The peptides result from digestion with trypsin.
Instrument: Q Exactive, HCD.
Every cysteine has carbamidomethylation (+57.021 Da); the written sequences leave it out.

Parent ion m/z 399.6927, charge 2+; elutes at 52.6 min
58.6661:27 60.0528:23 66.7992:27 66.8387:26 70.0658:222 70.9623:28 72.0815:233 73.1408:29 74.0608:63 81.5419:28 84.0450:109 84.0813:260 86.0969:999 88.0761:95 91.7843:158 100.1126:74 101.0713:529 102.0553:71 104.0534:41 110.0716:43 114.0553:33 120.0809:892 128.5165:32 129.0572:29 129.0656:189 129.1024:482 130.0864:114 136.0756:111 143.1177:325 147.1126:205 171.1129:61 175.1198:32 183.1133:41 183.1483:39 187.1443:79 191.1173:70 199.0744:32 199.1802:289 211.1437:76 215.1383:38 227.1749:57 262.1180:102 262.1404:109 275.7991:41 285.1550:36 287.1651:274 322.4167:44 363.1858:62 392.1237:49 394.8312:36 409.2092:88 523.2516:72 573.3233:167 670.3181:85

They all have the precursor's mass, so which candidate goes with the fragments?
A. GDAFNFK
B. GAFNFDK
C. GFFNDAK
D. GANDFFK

The peptide is GAFNFDK (B).

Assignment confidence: very high
What each peak is: 120.0809: imm(F) | 101.0713: a(2) | 129.1024: y(1)-H2O | 84.0813: imm(K-NH3) | 147.1126: y(1) | 129.0656: b(2) | 130.0864: y(1)-NH3 | 262.1404: y(2) | 409.2092: y(3) | 670.3181: y(5) | 523.2516: y(4)